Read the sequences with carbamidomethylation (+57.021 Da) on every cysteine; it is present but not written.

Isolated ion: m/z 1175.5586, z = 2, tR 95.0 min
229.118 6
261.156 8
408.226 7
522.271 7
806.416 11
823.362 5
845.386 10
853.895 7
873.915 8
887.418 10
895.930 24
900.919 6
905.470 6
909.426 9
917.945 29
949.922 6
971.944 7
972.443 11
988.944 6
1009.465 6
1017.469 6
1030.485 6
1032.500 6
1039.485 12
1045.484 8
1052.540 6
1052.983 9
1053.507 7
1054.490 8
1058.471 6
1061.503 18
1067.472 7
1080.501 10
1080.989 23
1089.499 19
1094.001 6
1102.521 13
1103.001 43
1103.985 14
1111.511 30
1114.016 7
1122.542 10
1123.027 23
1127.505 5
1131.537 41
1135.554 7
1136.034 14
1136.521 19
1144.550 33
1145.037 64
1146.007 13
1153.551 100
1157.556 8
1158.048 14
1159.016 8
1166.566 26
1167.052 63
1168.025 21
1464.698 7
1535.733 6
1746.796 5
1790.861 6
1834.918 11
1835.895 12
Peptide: no reliable match
Observed mass: 2349.103 Da

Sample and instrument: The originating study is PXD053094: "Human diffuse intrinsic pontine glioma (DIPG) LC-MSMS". Source species: Homo sapiens. The sample: material: anti-Flag immunoprecipitate from whole-cell lysate; extract: Flag affinity pull-down, SDS-PAGE gel bands. Protease: trypsin. Peptides were fragmented with HCD and the spectra were recorded on Q Exactive HF.